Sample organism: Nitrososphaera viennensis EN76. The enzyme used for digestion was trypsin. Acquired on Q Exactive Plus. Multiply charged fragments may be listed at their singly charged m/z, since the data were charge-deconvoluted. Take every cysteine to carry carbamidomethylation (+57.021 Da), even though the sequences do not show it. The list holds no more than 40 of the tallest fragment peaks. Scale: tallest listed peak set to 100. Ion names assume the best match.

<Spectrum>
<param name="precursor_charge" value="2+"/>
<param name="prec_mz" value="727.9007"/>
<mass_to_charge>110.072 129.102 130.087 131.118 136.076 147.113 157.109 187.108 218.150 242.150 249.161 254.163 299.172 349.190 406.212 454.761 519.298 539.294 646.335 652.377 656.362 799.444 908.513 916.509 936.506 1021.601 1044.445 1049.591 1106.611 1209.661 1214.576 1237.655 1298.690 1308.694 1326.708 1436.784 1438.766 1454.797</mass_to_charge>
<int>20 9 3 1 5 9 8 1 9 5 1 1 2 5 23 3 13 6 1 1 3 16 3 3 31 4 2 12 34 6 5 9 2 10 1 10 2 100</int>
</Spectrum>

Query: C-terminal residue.
Lysine (K)

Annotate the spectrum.
147.113 [y1] | 218.150 [y2] | 349.190 [y3] | 406.212 [y4] | 519.298 [y5] | 656.362 [y6] | 916.509 [y8] | 1298.690 [y12] | 254.163 [b2] | 539.294 [b5] | 652.377 [b6] | 799.444 [b7] | 936.506 [b8] | 1049.591 [b9] | 1106.611 [b10] | 1237.655 [b11] | 1308.694 [b12] | 129.102 [y1-H2O] | 130.087 [y1-NH3] | 646.335 [b12-NH3^2] | 908.513 [a8] | 1021.601 [a9] | 1209.661 [a11] | 1454.797 [parent] | 110.072 [Imm-H]

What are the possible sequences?
RPLGDIFHLGMAK (high, 99%)

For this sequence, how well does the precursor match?
Theoretical m/z 727.9005; mass error +0.3 ppm.

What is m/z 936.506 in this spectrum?
m/z 936.506, ion b8, the first 8 residues (RPLGDIFH), charge 1+.